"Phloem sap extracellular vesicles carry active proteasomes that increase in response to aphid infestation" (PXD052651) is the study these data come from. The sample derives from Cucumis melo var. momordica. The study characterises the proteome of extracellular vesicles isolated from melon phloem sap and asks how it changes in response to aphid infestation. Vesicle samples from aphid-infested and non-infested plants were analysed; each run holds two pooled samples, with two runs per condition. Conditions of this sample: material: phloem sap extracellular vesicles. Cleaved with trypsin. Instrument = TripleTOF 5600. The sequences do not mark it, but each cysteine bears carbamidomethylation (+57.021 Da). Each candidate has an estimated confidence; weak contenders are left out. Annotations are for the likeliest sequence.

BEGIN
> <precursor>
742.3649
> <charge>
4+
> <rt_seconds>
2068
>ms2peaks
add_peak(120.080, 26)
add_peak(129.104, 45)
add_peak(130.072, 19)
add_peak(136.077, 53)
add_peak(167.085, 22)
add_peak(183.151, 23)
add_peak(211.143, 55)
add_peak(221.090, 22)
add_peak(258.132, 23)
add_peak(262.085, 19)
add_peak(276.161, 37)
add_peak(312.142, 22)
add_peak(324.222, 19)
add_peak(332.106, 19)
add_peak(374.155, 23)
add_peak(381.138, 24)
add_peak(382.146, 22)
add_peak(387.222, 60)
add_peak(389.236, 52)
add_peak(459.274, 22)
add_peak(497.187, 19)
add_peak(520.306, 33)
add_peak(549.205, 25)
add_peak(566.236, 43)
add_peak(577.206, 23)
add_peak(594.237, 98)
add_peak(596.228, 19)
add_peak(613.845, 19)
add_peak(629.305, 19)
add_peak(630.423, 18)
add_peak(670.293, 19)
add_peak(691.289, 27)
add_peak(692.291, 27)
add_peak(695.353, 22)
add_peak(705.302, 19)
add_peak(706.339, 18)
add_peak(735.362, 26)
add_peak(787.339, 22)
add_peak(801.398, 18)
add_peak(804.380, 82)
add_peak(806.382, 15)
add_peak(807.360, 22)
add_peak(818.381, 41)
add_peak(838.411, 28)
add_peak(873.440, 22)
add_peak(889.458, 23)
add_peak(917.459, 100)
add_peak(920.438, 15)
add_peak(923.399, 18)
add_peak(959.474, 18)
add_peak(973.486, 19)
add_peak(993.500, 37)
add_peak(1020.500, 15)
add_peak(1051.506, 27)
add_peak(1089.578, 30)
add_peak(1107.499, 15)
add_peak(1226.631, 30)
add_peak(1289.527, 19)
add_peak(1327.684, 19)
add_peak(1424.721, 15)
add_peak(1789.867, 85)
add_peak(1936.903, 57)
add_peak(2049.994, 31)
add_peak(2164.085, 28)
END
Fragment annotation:
  917.459 b8
  594.237 b5
  1789.867 y15
  804.380 b7
  1936.903 y16
  211.143 PL internal
  136.077 immonium Y
  389.236 y3
  129.104 y1-H2O
  566.236 a5
  276.161 y2
  2049.994 y17
  1089.578 y9
  1226.631 y10
  838.411 y14²⁺
  691.289 b6
  120.080 immonium F
  889.458 a8
  183.151 PL-CO internal
  577.206 b5-NH3
  221.090 b2
  787.339 b7-NH3
  332.106 DDT internal
  262.085 M(ox)N internal
  1327.684 y11
  630.423 y5
  1424.721 y12-NH3
Potential peptides:
#1 YGCNVPLLLM(ox)NSFNTHDDTQKIIEK [0.99]
Molecular formula: C129H204N34O42S2
Calculated mass: 2965.4314 Da
Mass error: -0.3 ppm
Share of listed intensity explained: 56%
Bonds covered: 14 of 24
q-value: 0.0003
Taxon: Cucumis melo
Residues the ladder does not order: Y1-G2, C3-V5, S12-N14, D17-Q20, K21-I22, E24-K25